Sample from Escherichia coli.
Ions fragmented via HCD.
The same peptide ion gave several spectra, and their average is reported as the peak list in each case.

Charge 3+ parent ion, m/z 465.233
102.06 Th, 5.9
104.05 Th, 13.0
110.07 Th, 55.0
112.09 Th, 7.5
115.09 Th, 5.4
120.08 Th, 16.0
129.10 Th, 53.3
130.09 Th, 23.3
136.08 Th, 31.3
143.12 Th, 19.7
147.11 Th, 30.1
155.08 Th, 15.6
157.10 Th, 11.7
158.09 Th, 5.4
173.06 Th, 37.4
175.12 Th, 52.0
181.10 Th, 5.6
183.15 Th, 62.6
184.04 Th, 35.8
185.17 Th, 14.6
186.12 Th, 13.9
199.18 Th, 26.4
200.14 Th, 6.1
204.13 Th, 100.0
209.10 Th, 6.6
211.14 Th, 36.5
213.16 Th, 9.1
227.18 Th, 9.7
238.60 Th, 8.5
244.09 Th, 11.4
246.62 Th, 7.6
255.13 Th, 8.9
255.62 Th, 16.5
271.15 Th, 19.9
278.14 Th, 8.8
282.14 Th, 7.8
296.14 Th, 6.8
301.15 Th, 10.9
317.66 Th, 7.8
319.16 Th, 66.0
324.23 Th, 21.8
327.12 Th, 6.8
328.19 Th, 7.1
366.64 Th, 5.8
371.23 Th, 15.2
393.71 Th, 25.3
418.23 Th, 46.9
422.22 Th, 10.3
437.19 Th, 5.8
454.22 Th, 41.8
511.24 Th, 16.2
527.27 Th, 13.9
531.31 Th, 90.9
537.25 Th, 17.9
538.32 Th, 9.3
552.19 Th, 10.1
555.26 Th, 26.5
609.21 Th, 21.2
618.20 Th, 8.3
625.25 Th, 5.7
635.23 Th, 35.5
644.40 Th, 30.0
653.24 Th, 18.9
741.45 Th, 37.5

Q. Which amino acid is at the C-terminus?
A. K = lysine.

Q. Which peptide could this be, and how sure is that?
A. NRS(ph)NTPILVDGK 0.99

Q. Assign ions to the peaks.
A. [(147.11, "y1 +K"), (204.13, "y2 +G"), (319.16, "y3 +D"), (418.23, "y4 +V"), (531.31, "y5 +L"), (644.40, "y6 +I"), (741.45, "y7 +P"), (371.23, "y7++"), (271.15, "b2 +NR"), (552.19, "b4 +S(ph)N"), (653.24, "b5 +T"), (327.12, "b5++"), (129.10, "y1-H2O"), (130.09, "y1-NH3"), (186.12, "y2-H2O"), (301.15, "y3-H2O"), (454.22, "b4-H3PO4"), (555.26, "b5-H3PO4"), (635.23, "b5-H2O"), (278.14, "b5-H3PO4++"), (366.64, "b6-H2O++"), (625.25, "a5"), (173.06, "int DG"), (183.15, "int PI-CO"), (185.17, "int LV-CO"), (199.18, "int IL-CO"), (211.14, "int PI"), (213.16, "int LV"), (227.18, "int IL"), (324.23, "int PIL"), (328.19, "int LVD"), (538.32, "int PILVD"), (112.09, "immonium R-NH3")]